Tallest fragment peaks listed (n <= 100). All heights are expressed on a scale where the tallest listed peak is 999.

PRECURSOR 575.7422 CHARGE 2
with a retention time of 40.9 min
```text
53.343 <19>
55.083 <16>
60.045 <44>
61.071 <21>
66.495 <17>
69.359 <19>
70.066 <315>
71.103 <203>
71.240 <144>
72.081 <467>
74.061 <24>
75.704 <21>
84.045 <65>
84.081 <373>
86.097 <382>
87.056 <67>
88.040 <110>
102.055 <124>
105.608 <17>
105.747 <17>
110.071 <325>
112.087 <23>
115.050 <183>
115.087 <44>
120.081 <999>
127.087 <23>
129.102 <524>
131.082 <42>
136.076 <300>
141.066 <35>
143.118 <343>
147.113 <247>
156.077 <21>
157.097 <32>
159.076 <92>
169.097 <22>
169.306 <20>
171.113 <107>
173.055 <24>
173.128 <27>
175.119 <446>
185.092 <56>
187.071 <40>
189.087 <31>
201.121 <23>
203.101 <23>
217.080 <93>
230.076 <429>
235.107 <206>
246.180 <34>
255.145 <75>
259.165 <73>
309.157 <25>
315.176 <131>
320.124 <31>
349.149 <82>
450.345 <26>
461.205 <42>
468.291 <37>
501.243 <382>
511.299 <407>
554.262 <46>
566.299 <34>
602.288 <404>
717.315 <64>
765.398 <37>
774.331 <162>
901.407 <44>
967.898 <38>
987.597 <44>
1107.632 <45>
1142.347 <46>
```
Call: GGDFGDTPNDR - confident, 99%
Mods: none; Formula: C46H67N15O20; Calculated monoisotopic mass: 1149.4687 Da; Precursor mass error: +1.0 ppm; Intensity explained: 39%; Protein match: Beta-galactosidase (lacZ, P00722); Residues: 590-600; Taxon: Escherichia coli; Neutral mass: 1149.470 Da; Residues whose order the peaks leave open: P8-D10
Fragment assignments:
ion	m/z
y1	175.119
y4	501.243
y5	602.288
y6	717.315
y7	774.331
y8²⁺	461.205
b2	115.050
b3	230.076
a2	87.056
internal GDF	320.124
imm P	70.066
imm T	74.061
imm D	88.040
imm R-NH3	112.087
imm F	120.081

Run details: Sample organism: Homo sapiens. SH-SY5Y pellets lysed in urea/thiourea/C7BzO, reduced (TCEP), acrylamide-alkylated, trypsin digested, C18 cleaned; pooled digest reacted with tyrosinase (borate, ascorbate, hydroxylamine, 30 °C 4 h), 3 kDa filtered; nanoLC C18 140 min, Q Exactive Plus DDA top12. Sample details: strain: SH-SY5Y; material: cell lysate tryptic digest (pooled, untreated cells); treatment: tyrosinase conversion; dose: tyrosinase:peptide 10:1. The sample was digested using trypsin.